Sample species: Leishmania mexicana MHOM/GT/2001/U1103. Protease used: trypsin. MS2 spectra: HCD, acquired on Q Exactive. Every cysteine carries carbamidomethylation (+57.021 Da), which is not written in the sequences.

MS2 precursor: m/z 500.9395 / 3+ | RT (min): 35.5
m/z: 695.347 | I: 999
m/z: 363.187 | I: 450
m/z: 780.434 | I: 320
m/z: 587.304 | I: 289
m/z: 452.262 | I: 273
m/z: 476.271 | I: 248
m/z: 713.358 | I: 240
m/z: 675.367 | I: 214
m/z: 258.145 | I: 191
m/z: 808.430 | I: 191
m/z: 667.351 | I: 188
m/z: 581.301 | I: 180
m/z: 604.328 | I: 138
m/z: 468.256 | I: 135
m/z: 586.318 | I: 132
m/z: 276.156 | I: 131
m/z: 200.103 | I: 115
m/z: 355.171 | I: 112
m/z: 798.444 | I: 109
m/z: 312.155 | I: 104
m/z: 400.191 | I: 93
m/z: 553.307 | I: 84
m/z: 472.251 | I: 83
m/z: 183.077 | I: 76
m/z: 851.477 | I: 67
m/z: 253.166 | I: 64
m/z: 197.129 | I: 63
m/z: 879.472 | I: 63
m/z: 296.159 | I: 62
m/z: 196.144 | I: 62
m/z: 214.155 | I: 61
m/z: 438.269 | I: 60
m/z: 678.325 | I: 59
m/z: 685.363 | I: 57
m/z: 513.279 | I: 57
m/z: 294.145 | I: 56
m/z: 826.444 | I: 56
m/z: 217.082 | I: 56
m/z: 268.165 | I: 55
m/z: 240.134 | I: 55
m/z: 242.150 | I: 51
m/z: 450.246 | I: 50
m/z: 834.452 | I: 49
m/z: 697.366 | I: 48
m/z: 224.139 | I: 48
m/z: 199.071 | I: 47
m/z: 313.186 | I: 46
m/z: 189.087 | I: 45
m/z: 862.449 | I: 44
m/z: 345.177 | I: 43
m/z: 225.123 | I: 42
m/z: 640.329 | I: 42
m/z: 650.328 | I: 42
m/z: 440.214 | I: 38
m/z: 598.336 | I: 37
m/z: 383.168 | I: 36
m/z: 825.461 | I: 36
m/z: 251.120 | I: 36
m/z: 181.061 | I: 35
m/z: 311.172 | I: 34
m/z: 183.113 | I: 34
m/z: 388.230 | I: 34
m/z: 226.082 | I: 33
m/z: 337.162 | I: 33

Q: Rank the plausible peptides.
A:
1. EALRENLAQLSEK	99%

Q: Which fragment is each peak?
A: b2-H2O (183.077) | int(SE-CO) (189.087) | int(SE-H2O) (199.071) | int(AQ) (200.103) | int(QL-CO) (214.155) | int(SE) (217.082) | int(QL) (242.150) | y2-H2O (258.145) | y2 (276.156) | b3-H2O (296.159) | int(LAQ) (313.186) | y3-H2O (345.177) | y3 (363.187) | int(REN) (400.191) | b4-H2O (452.262) | y4 (476.271) | int(LREN) (513.279) | b5-H2O (581.301) | y5-H2O (586.318) | y5-NH3 (587.304) | y5 (604.328) | y6 (675.367) | a6 (685.363) | b6-H2O (695.347) | b6 (713.358) | a7 (798.444) | b7-H2O (808.430) | b7 (826.444) | b8-H2O (879.472)

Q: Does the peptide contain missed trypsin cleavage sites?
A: 1 skipped, after R4.

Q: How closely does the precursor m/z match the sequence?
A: The calculated value is m/z 500.9387, and the resulting error is +1.5 ppm.

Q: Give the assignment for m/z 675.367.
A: mz=675.367; ion=y6; description=the last 6 residues (AQLSEK), charge 1+

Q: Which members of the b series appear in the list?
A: b6 and b7.